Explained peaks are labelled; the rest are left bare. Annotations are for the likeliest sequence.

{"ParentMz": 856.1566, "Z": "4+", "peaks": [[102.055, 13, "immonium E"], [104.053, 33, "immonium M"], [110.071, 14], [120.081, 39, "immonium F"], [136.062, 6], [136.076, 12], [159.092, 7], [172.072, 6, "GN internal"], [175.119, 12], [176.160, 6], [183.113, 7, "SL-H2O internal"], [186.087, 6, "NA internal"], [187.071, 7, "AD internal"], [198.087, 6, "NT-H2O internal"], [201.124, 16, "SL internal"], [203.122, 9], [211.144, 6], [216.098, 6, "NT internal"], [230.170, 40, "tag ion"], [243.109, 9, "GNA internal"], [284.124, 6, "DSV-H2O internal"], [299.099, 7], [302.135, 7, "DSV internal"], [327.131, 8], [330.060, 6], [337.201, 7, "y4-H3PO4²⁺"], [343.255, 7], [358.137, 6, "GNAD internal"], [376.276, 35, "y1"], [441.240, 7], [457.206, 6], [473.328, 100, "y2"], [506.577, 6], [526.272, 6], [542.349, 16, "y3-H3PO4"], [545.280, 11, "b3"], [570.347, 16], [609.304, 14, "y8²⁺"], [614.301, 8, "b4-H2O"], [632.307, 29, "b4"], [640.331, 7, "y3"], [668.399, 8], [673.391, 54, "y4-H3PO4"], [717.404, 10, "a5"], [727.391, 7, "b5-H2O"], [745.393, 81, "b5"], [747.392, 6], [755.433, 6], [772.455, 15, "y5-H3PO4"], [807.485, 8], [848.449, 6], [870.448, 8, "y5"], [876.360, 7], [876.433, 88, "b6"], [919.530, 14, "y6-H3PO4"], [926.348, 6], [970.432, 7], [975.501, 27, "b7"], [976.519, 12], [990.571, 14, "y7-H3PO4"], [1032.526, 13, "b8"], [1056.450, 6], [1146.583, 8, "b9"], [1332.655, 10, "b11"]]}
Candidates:
- [TMT6plex]-AEDSLMVGNADLNDSVENTEAFVMS[Phospho]PK[TMT6plex]	99%
PTMs: a TMT 6/10/11-plex tag on the N-terminus, phosphorylation on S25 and a TMT 6/10/11-plex tag on K27 | Theoretical neutral mass: 3420.5872 Da | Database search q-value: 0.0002 | Protein match: SR-related CTD-associated factor 11 (Scaf11, A0A8I6GKB6) | Residues: 574-600 | Protein's organism: Rattus norvegicus | Observed mass: 3420.597 Da | Order not shown by the fragments: A1-D3, A10-D11, L12-T19, E20-F22, V23-M24

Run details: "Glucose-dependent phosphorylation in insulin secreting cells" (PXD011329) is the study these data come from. Species of origin: Rattus norvegicus. Conditions of this sample: strain: INS-1E; material: cell lysate; medium: Krebs-Ringer bicarbonate HEPES buffer; extract: TiO2 phosphopeptide-enriched; multiplexed conditions: high glucose 16.7 mM and low glucose 2.5 mM at 5, 30 and 60 min. The proteins underwent trypsin digestion. MS instrument: LTQ Orbitrap Elite.